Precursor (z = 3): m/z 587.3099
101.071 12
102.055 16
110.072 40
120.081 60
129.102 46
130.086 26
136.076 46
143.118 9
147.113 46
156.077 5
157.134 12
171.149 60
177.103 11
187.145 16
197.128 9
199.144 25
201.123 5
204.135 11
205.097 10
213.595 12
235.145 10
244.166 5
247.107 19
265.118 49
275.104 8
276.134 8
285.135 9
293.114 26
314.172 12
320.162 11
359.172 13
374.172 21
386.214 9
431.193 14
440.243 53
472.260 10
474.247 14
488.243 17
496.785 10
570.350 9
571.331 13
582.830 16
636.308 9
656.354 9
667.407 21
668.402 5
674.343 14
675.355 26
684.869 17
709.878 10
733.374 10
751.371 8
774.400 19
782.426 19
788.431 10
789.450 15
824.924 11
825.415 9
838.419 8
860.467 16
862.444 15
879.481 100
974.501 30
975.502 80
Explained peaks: 101.071: Imm-Q, 102.055: a1, 110.072: Imm-H, 120.081: Imm-F, 129.102: y1-H2O, 130.086: y1-NH3, 136.076: Imm-Y, 147.113: y1, 177.103: GF-CO internal, 205.097: GF internal, 265.118: a2, 275.104: b2-H2O, 276.134: GFA internal, 293.114: b2, 320.162: YVG internal, 374.172: b3-H2O, 431.193: b4-H2O, 440.243: y7++, 496.785: y8++, 582.830: y10++, 656.354: y11++, 667.407: y5, 684.869: y12++, 733.374: PN[Deamidated]QVHR internal, 782.426: y6, 862.444: y7-NH3, 879.481: y7
Possible identities:
  EYVGFATLPN[Deamidated]QVHRK, fairly confident, 85%
  EYVGFATLPNQVHR[Deamidated]K, doubtful, 10%
Chemical formula: C80H122N22O23
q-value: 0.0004
Observed mass: 1758.908 Da
Order not fixed by the main ion series: E1-Y2, A6-T7, Q11-R14

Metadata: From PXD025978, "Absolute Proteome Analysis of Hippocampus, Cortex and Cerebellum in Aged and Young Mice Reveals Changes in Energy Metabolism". The specimen is from Mus musculus. The sample: strain: C57BL/10J; extract: SDS lysate, MED FASP LysC and trypsin digest. The protease used was trypsin. The instrument in this experiment was Q Exactive HF; ions were fragmented by HCD.